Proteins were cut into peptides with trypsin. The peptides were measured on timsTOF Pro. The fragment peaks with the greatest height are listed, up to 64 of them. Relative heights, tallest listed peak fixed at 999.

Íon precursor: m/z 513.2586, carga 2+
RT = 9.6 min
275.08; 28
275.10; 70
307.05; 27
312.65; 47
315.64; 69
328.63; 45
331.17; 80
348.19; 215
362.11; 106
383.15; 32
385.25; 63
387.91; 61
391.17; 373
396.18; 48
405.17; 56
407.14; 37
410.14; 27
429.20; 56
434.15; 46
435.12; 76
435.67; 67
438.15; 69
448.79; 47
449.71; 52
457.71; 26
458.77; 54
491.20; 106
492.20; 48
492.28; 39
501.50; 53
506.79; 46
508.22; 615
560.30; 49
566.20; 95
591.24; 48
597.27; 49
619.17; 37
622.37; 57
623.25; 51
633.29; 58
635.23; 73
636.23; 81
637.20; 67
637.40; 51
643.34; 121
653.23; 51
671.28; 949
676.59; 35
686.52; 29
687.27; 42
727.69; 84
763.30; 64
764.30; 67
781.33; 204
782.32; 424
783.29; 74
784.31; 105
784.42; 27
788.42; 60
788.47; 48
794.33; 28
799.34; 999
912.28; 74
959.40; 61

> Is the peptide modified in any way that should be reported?
Yes, specifically carbamidomethylation on C5.

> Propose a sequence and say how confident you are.
LIQYC(cam)NSK, 0.99

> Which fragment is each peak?
348.19 [y3], 508.22 [y4], 671.28 [y5], 799.34 [y6], 331.17 [y3-NH3], 491.20 [y4-NH3], 781.33 [y6-H2O], 782.32 [y6-NH3], 391.17 [y6-H2O^2], 275.08 [int. C(cam)N], 362.11 [int. C(cam)NS], 438.15 [int. YC(cam)N], 566.20 [int. QYC(cam)N]

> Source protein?
Aldo-keto reductase family 1 member B1 (JEQ12_015732, A0A836AH49), residues 196 to 203 (not unique: other genes encoding it, 3).

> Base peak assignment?
At m/z 799.34: y6, corresponding to the last 6 residues (QYCNSK), charge 1+.

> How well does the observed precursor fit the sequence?
m/z calculated: 513.2579. Resulting error: +1.4 ppm.